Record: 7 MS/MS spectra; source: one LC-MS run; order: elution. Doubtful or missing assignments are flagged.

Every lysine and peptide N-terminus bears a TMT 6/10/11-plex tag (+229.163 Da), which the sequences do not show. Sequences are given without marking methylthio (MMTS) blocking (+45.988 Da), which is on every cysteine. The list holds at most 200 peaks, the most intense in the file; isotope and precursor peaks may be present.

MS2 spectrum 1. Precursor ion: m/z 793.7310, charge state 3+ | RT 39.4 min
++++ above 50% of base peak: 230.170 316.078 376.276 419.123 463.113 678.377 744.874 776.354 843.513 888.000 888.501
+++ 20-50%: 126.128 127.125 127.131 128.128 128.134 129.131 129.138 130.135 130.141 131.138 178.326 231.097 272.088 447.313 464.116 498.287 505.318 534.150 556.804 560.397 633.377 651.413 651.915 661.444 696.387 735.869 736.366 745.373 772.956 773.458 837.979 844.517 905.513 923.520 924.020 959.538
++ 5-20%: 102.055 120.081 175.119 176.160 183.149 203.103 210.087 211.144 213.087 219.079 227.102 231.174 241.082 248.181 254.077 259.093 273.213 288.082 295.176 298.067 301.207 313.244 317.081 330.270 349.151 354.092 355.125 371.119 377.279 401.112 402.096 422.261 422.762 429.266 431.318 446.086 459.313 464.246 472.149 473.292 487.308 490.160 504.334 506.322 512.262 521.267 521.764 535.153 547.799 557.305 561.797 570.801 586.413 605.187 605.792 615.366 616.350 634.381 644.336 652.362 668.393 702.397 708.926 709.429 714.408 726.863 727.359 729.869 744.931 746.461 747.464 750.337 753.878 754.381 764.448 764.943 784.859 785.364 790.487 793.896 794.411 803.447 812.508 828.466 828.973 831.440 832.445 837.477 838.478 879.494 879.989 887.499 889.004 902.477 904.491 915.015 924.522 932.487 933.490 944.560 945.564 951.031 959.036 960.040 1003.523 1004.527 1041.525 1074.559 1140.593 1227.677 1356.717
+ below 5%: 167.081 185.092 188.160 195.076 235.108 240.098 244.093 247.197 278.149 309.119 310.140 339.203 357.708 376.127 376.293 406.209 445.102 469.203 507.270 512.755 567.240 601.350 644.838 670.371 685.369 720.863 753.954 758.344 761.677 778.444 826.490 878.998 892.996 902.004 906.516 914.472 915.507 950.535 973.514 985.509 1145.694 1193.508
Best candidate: unknown

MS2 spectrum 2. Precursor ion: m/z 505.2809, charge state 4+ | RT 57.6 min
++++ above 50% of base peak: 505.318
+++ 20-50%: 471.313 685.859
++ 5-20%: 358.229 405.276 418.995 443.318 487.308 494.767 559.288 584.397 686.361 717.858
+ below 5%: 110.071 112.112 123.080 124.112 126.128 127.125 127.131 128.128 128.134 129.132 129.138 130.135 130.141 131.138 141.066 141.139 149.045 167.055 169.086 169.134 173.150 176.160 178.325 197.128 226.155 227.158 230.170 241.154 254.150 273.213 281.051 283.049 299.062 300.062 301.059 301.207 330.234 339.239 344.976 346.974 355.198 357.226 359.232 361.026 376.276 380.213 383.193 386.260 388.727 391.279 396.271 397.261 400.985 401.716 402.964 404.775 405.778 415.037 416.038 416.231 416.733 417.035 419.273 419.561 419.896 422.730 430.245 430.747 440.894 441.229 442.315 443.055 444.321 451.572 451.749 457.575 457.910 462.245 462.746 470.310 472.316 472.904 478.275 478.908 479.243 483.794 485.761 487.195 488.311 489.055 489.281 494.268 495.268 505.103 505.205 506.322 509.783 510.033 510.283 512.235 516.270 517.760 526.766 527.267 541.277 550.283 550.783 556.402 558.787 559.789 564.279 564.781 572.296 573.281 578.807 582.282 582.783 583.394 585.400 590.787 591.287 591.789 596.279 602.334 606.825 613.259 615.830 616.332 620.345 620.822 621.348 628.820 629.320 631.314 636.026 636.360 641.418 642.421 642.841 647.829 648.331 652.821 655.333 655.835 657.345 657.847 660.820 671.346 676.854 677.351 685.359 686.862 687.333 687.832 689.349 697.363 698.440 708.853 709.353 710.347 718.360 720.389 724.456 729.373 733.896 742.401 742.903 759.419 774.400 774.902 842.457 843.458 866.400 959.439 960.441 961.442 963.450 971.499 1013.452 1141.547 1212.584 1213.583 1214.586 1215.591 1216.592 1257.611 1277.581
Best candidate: not identified

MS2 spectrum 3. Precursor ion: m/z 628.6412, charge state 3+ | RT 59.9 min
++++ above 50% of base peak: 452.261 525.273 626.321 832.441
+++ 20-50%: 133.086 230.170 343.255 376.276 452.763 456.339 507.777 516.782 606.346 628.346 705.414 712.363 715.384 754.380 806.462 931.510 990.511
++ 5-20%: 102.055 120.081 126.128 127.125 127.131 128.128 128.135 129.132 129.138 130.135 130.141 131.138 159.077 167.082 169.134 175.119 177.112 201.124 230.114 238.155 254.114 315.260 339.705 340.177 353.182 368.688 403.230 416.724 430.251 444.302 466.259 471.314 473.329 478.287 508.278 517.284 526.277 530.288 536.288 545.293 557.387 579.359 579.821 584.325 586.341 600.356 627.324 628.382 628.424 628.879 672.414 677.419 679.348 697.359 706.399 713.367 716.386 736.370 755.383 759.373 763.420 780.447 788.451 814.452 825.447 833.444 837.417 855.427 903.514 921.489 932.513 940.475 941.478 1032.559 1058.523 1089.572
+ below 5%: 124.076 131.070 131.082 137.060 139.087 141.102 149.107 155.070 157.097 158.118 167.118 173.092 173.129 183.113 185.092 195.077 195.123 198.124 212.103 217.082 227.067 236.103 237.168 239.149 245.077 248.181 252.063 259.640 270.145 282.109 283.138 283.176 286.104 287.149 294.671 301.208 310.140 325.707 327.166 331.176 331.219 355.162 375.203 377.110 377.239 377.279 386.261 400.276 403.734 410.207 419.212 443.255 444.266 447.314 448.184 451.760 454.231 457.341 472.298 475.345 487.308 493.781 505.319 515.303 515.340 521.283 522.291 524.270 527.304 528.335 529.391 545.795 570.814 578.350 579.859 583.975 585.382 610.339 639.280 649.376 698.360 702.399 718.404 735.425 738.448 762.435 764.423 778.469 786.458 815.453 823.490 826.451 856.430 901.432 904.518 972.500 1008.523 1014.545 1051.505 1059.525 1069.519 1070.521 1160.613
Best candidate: unidentified

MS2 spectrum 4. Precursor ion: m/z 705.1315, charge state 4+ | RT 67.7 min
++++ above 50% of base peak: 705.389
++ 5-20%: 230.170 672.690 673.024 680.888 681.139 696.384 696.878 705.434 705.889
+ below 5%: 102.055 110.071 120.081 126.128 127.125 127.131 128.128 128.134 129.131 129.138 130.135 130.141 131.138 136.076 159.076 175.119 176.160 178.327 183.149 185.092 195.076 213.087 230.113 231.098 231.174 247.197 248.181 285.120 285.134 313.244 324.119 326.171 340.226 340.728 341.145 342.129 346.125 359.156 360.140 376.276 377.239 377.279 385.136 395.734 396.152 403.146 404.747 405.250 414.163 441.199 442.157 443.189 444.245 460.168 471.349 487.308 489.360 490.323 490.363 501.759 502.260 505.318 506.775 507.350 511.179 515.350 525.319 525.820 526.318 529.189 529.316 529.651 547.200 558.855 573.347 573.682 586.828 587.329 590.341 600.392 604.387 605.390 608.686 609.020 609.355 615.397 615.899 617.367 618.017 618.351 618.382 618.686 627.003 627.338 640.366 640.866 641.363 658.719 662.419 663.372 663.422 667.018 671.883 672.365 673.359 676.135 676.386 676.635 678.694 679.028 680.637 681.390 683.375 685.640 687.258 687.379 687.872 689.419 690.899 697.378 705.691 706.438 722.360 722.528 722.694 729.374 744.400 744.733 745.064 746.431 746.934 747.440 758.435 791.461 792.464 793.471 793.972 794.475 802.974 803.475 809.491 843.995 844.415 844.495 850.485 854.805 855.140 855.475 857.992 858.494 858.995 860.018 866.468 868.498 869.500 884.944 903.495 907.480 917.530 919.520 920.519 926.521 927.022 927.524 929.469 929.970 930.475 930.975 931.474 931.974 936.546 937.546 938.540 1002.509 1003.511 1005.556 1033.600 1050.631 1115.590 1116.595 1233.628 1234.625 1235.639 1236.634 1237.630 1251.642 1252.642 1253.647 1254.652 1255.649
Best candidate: FLQAS[Phospho]EDLLKEHYTDLK
Match confidence: very high
Alternative assignments: n/a
Error: -0.0 ppm
Fragment ions: 376.276: y1, 489.360: y2, 604.387: y3, 868.498: y5, 1005.556: y6, 746.431: y8++, 802.974: y9++, 573.347: y10+++, 377.239: b1, 490.323: b2, 618.382: b3, 689.419: b4, 471.349: y2-H2O, 850.485: y5-H2O, 1116.595: y7-H2O, 758.435: b5-H3PO4, 1002.509: b7-H3PO4, 1115.590: b8-H3PO4, 793.471: b10-H3PO4++, 857.992: b11-H3PO4++, 926.521: b12-H3PO4++, 680.637: parent-H3PO4++++, 600.392: internal LKE, 102.055: imm(E), 110.071: imm(H), 120.081: imm(F), 136.076: imm(Y), 230.170: whole tag, 126.128: reporter ion, 127.125: reporter ion, 127.131: reporter ion, 128.128: reporter ion, 128.134: reporter ion, 129.131: reporter ion, 129.138: reporter ion, 130.135: reporter ion, 130.141: reporter ion, 131.138: reporter ion, 231.174: whole tag 13C, 377.279: y1 13C, 490.363: y2 13C, 573.682: y10+++ 13C, 605.390: y3 13C, 680.888: parent-H3PO4++++ 13C, 681.139: parent-H3PO4++++ 13C2, 681.390: parent-H3PO4++++ 13C3, 746.934: y8++ 13C, 747.440: y8++ 13C2, 793.972: b10-H3PO4++ 13C, 794.475: b10-H3PO4++ 13C2, 803.475: y9++ 13C, 858.494: b11-H3PO4++ 13C, 858.995: b11-H3PO4++ 13C2, 869.500: y5 13C, 927.022: b12-H3PO4++ 13C, 927.524: b12-H3PO4++ 13C2, 1003.511: b7-H3PO4 13C

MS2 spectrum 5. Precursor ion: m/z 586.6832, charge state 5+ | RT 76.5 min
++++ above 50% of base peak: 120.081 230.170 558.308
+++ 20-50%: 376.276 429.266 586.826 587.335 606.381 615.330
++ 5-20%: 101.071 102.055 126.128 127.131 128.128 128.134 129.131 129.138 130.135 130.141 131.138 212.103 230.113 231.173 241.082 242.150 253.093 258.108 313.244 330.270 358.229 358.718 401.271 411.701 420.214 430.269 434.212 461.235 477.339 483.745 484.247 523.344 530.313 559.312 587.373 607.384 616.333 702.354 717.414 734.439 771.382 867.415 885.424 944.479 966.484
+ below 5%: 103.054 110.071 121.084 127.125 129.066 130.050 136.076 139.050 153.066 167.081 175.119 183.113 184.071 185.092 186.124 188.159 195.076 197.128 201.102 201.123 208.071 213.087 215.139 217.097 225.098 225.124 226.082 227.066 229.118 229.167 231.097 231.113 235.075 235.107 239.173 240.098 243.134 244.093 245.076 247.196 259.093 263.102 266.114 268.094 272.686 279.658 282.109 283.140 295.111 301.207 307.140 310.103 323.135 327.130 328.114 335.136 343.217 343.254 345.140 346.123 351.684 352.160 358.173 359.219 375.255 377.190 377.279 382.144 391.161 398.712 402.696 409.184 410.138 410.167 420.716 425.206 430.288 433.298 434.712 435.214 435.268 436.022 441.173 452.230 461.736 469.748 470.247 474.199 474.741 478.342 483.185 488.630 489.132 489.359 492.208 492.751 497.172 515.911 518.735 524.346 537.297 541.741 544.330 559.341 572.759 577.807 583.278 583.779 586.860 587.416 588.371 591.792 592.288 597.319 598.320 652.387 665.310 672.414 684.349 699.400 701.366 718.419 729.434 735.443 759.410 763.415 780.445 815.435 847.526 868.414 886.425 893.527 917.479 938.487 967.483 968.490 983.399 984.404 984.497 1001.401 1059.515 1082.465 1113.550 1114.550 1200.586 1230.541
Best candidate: not identified

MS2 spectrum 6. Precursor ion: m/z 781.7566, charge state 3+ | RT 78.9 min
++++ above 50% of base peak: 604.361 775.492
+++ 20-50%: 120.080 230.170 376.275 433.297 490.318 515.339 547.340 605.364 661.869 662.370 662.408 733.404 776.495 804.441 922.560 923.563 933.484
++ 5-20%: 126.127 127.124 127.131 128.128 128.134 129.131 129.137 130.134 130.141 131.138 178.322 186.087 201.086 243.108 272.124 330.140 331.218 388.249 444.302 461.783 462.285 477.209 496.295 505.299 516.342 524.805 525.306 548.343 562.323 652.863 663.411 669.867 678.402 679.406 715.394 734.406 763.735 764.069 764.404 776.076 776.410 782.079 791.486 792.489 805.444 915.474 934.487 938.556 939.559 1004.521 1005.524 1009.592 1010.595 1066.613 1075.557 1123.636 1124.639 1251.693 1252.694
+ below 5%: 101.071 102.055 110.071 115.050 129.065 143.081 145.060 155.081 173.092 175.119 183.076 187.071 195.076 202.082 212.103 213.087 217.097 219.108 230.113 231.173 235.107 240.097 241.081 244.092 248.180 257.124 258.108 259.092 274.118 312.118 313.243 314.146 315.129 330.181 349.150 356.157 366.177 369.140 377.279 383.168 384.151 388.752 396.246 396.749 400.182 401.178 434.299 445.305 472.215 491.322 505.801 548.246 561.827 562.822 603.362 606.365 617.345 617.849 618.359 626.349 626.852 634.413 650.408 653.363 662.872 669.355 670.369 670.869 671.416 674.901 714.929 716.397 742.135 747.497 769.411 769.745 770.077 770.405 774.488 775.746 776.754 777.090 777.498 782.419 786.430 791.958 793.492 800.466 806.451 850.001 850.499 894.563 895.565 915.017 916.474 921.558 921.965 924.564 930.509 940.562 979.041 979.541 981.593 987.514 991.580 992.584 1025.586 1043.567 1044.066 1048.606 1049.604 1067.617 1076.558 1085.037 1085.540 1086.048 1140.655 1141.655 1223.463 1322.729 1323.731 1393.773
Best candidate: unknown

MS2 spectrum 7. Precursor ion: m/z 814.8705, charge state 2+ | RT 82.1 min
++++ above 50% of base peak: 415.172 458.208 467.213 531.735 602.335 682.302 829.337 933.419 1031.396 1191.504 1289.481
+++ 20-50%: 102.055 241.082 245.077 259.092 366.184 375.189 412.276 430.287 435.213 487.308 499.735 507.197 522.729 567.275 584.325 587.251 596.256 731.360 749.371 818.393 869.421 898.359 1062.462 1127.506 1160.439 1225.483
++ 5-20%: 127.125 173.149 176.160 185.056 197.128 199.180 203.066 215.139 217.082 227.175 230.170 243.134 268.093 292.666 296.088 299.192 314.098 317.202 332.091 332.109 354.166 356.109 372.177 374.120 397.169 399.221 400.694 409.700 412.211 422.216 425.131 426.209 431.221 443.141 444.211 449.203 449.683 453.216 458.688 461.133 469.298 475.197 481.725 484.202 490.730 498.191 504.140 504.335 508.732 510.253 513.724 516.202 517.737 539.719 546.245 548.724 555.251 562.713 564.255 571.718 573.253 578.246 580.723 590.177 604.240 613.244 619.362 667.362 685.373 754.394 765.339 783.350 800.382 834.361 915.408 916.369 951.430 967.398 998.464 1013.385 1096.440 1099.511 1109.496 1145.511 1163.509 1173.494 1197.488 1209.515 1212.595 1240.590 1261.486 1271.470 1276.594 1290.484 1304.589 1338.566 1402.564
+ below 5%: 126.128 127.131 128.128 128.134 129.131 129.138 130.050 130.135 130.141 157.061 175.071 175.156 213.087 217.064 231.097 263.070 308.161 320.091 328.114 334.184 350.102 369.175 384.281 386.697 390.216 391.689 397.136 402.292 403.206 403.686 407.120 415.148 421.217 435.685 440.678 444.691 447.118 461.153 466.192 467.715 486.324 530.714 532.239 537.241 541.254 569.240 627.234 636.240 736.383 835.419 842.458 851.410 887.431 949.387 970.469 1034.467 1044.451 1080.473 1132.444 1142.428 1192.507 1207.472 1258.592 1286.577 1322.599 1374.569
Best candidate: no confident match

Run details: organism=Mus musculus. Conditions of this sample: strain: C57BL/6J; material: quadriceps muscle; extract: TiO2 phosphopeptide enrichment (acetyl-lysine flow-through); sex: male; mixed groups: young, aged, aged + Corylin, pooled reference. Protease used: trypsin. Recorded on Orbitrap Fusion Lumos.